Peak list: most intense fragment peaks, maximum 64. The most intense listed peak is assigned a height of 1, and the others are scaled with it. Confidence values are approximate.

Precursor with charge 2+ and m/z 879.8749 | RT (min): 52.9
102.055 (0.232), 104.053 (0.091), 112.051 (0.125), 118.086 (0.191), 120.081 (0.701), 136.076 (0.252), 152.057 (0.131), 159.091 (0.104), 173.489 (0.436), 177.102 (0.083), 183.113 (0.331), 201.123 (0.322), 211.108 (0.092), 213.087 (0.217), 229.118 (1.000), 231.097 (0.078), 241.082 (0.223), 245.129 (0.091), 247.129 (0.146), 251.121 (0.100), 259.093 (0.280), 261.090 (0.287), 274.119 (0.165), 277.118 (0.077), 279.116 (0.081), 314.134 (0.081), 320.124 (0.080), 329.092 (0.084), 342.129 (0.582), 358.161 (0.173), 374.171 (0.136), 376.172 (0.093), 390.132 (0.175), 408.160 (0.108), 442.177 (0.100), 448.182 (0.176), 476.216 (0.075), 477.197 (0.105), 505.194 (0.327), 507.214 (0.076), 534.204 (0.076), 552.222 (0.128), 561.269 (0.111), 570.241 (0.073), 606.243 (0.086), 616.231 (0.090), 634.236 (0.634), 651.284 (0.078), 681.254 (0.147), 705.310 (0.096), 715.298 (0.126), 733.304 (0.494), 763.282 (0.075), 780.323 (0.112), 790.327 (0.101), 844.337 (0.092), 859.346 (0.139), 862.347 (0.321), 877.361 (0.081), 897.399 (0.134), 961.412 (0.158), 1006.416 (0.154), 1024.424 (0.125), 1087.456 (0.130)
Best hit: EVPDEYEVGSFMEEV, confident
Chemical formula: C77H111N15O30S; Theoretical neutral mass: 1757.7342 Da; Error: +0.6 ppm; Matched intensity: 68%; Bond coverage: 9 of 14; Protein: Dickkopf-related protein 3 (DKK3, Q9UBP4); Taxon: Homo sapiens; Cleavage: one end was not made by the enzyme; Residues the ladder does not order: E1-V2, P3-E5, G9-F11
Peaks accounted for: y1 (118.086); y2 (247.129); y3 (376.172); y4 (507.214); y8 (897.399); b2 (229.118); b5 (570.241); b6 (733.304); b7 (862.347); b8 (961.412); y3-H2O (358.161); y7-H2O (780.323); b2-H2O (211.108); b6-H2O (715.298); b7-H2O (844.337); b10-H2O (1087.456); a1 (102.055); a2 (201.123); a6 (705.310); internal PD (213.087); internal EE-CO (231.097); internal EE-H2O (241.082); internal FM-CO (251.121); internal EE (259.093); internal ME (261.090); internal FM (279.116); internal PDE (342.129); internal MEE (390.132); internal FME (408.160); internal PDEY (505.194); internal PDEYE (634.236); Imm-M (104.053); Imm-F (120.081); Imm-Y (136.076)

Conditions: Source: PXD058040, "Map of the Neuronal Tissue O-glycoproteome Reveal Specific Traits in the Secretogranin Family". The biological material was derived from Homo sapiens. Proteins were proteolysed with trypsin. The spectra come from Orbitrap Fusion, and fragmentation was by HCD.